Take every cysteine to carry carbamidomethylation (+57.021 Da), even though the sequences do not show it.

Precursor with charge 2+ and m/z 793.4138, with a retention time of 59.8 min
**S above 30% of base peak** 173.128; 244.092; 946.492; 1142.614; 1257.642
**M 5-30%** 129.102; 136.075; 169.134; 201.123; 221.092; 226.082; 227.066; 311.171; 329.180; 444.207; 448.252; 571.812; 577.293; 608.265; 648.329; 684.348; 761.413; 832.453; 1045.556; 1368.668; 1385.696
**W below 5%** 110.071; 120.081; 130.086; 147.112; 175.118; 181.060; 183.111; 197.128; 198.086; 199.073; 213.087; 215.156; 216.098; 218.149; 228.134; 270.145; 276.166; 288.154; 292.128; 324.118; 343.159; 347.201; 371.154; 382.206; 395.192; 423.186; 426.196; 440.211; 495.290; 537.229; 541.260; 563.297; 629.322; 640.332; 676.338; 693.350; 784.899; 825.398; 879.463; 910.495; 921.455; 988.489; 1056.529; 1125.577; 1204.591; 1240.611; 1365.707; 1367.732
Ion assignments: y1 +R (175.118), y2 +T (276.166), y3 +A (347.201), y4 +T (448.252), y5 +E (577.293), y6 +A (648.329), y7 +L (761.413), y8 +A (832.453), y9 +N (946.492), y10 +V (1045.556), y11 +P (1142.614), y11 2+ (571.812), y12 +D (1257.642), y12 2+ (629.322), y13 +Q (1385.696), y13 2+ (693.350), b2 +TV (201.123), b3 +Q (329.180), b4 +D (444.207), b5 +P (541.260), b6 +V (640.332), y11-NH3 (1125.577), y11-NH3 2+ (563.297), y12-NH3 (1240.611), y13-NH3 (1368.668), y13-H2O 2+ (684.348), b2-H2O (183.111), b3-H2O (311.171), b4-H2O (426.196), a2 (173.128), p-NH3 2+ (784.899), int(PV-CO) (169.134), int(PV) (197.128), int(DP) (213.087), int(QD-CO) (216.098), int(VQ) (228.134), int(QD) (244.092), int(VQD) (343.159), int(PVNA) (382.206), int(VQDP) (440.211), int(PVNAL) (495.290)
Possible sequences:
  TVQDPVNALAETATR | 99%
Theoretical neutral mass: 1584.8107 Da | Mass error: +1.4 ppm | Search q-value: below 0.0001 | Residues whose order the peaks leave open: T1-V2

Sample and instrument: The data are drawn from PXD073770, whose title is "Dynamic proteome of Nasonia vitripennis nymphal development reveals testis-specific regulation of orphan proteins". The material is from Nasonia vitripennis. The sample was digested using trypsin. Acquired on Q Exactive HF.